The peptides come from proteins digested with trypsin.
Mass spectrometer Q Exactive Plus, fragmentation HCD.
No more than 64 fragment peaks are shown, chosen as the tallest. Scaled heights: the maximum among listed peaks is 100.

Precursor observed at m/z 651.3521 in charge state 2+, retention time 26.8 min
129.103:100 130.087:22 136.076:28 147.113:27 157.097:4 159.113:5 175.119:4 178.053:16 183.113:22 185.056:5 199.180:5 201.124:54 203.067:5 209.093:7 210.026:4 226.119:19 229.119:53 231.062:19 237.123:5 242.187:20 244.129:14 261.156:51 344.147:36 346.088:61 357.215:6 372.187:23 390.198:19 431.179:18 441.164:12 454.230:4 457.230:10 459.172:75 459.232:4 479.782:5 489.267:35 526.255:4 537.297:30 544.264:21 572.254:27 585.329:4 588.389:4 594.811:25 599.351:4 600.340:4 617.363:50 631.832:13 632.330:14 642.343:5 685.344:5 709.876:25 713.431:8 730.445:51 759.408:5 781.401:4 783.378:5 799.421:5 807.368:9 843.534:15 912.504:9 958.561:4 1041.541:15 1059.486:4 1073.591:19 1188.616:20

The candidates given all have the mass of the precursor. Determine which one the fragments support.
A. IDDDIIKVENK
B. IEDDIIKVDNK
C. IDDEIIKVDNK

A, sequence IDDDIIKVENK. The matched b and y ions number 20 for A, 5 for B and 11 for C.

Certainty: firm, 99%
Marked peaks: 147.113 = y1 +K, 261.156 = y2 +N, 390.198 = y3 +E, 489.267 = y4 +V, 617.363 = y5 +K, 730.445 = y6 +I, 843.534 = y7 +I, 958.561 = y8 +D, 479.782 = y8^2, 1073.591 = y9 +D, 537.297 = y9^2, 1188.616 = y10 +D, 594.811 = y10^2, 229.119 = b2 +ID, 344.147 = b3 +D, 459.172 = b4 +D, 572.254 = b5 +I, 685.344 = b6 +I, 912.504 = b8 +KV, 1041.541 = b9 +E, 129.103 = y1-18, 130.087 = y1-17, 244.129 = y2-17, 372.187 = y3-18, 599.351 = y5-18, 600.340 = y5-17, 357.215 = y6-17^2, 441.164 = b4-18, 201.124 = a2, 431.179 = a4, 544.264 = a5, 642.343 = parent-18^2, 203.067 = internal DD-28, 231.062 = internal DD, 242.187 = internal IK, 346.088 = internal DDD, 457.230 = internal DDII